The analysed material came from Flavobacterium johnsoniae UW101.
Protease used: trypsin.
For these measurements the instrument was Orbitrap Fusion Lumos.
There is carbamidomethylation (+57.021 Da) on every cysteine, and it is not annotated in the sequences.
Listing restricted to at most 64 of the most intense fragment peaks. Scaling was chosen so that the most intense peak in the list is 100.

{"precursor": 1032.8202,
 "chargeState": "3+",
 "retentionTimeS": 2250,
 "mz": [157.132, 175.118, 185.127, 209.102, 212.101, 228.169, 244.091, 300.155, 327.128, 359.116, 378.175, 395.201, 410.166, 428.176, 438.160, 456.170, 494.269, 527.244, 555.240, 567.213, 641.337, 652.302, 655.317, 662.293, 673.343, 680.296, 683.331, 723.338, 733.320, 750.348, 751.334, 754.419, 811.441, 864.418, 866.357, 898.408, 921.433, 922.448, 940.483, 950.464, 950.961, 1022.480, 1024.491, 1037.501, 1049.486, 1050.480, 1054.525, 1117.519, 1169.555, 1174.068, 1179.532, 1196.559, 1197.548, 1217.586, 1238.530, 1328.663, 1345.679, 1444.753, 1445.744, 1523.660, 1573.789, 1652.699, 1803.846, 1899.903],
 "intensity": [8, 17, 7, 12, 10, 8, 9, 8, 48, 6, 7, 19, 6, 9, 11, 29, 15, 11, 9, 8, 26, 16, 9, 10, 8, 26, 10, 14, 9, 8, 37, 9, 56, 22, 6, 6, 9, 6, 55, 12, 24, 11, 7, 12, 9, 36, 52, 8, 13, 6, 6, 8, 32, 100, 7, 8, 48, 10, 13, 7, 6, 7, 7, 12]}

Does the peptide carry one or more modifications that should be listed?
Yes, the peptide carries deamidation on N4.

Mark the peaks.
157.132 → a2
175.118 → y1
185.127 → b2
209.102 → int. AH
212.101 → int. PGG
228.169 → int. VK
244.091 → int. NE
300.155 → b3
327.128 → int. PGGD
359.116 → int. ADN(deam)G
378.175 → y3-NH3
395.201 → y3
456.170 → int. PGGDE
494.269 → y4
555.240 → int. PGGDEV
641.337 → y5
652.302 → a7
673.343 → y11++
680.296 → b7
723.338 → a8
733.320 → b8-H2O
751.334 → b8
754.419 → y6
811.441 → y7
864.418 → b9
921.433 → b10
940.483 → y8
950.464 → y17++
950.961 → y17++ 13C
1022.480 → a11
1037.501 → y9-NH3
1050.480 → b11
1054.525 → y9
1169.555 → a12
1179.532 → b12-H2O
1197.548 → b12
1217.586 → y10
1328.663 → y11-NH3
1345.679 → y11
1444.753 → y12
1445.744 → y12 13C
1523.660 → b16
1573.789 → y13
1652.699 → b17
1899.903 → y17

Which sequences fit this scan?
LADN(deam)GAHALGEFPGGDEVKYNEGIFVGYR, probability 0.90